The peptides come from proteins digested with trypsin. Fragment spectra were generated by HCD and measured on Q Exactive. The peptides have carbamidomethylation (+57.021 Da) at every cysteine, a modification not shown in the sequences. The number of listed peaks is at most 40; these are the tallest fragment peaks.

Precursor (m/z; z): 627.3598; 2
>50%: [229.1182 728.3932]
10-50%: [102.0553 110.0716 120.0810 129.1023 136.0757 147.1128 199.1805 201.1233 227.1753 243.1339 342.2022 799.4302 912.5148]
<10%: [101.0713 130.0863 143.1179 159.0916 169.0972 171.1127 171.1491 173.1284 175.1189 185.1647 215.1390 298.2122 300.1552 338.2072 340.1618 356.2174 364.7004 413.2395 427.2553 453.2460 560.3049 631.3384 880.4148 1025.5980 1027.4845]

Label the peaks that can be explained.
{"y1 +K": 147.1128, "y5": 560.3049, "y6 +A": 631.3384, "y7 +P": 728.3932, "y7++": 364.7004, "y8 +A": 799.4302, "y9 +L": 912.5148, "y10 +L": 1025.5980, "b2 +VE": 229.1182, "b3 +L": 342.2022, "y1-H2O": 129.1023, "y1-NH3": 130.0863, "a2": 201.1233, "internal AP": 169.0972, "internal LL-CO": 199.1805, "internal EL-CO": 215.1390, "internal LL": 227.1753, "internal EL": 243.1339, "internal LLA": 298.2122, "internal ELL-H2O": 338.2072, "internal PAGN": 340.1618, "internal ELL": 356.2174, "internal ELLA": 427.2553, "internal PAGNL": 453.2460, "Imm-E": 102.0553}

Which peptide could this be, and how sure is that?
VELLAPAGNLEK [confident]